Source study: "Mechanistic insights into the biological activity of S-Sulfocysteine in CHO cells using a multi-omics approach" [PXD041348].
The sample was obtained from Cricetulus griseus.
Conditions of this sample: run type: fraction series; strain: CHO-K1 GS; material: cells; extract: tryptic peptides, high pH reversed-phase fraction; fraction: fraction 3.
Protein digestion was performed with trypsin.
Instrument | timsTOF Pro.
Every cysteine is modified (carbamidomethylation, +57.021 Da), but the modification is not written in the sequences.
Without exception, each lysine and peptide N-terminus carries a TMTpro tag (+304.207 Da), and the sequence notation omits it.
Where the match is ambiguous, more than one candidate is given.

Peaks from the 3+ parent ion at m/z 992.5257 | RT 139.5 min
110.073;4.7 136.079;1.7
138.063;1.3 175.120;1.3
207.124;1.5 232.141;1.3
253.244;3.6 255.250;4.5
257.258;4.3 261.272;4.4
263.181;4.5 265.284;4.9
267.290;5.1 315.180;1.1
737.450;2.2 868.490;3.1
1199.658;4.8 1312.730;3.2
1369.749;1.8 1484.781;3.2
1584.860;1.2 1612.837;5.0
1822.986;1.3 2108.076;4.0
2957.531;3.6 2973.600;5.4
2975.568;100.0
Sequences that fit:
- YVAVMPPHIGDQPLTGAYTVTLDGR, 90%
PTMs: only the fixed ones | Molecular formula: C128[13C]7H212N32[15N]2O39S | Precursor mass error: +0.2 ppm | Explained intensity: 74% | Neutral mass: 2974.555 Da | Order not shown by the fragments: Y1-V4, P6-H8, P13-L14, T15-D23
Fragment ions:
110.073 immonium H
175.120 y1
232.141 y2
737.450 b4
868.490 b5
1199.658 b8
1312.730 b9
1369.749 b10
1484.781 b11
1612.837 b12
1822.986 b14
2108.076 y20
2975.568 precursor